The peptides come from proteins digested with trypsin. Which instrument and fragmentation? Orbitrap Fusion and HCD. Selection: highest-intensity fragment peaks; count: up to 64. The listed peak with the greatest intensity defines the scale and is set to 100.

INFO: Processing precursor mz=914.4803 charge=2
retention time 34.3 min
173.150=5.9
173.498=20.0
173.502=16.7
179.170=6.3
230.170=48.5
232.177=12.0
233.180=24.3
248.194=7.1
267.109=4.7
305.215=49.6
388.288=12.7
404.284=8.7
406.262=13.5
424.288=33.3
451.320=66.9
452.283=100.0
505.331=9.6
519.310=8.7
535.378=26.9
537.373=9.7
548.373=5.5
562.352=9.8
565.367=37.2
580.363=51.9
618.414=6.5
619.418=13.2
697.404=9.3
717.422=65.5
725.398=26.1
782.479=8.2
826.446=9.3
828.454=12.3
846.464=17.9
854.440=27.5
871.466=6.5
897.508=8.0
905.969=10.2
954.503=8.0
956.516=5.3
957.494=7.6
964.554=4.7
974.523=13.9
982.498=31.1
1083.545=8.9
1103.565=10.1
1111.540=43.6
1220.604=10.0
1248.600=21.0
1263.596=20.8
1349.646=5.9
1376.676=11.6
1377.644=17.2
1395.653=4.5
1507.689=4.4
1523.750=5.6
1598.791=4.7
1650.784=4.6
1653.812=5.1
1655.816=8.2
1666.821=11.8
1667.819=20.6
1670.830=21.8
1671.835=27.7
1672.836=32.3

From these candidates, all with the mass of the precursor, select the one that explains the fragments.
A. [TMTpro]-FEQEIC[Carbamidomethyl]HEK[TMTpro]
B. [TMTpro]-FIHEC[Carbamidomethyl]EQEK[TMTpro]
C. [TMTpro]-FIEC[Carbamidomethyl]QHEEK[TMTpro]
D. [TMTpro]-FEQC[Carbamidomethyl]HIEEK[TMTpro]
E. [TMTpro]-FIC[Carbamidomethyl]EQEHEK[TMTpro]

E - [TMTpro]-FIC[Carbamidomethyl]EQEHEK[TMTpro]. b and y ions with a match: 8 for A, 8 for B, 12 for C, 6 for D and 16 for E.

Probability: 99%
Peak assignments: {"452.283": "b1", "451.320": "y1", "717.422": "y3", "580.363": "y2", "305.215": "tag ion", "1111.540": "b6", "565.367": "b2", "424.288": "a1", "982.498": "b5", "854.440": "b4", "725.398": "b3", "1248.600": "b7", "1263.596": "y7", "846.464": "y4", "1377.644": "b8", "974.523": "y5", "828.454": "y4-H2O", "1376.676": "y8", "905.969": "parent-NH3++", "1103.565": "y6", "1220.604": "a7", "562.352": "y2-H2O", "537.373": "a2", "697.404": "a3", "826.446": "a4", "1083.545": "a6", "954.503": "a5", "957.494": "y5-NH3", "1349.646": "a8", "956.516": "y5-H2O", "267.109": "int. EH"}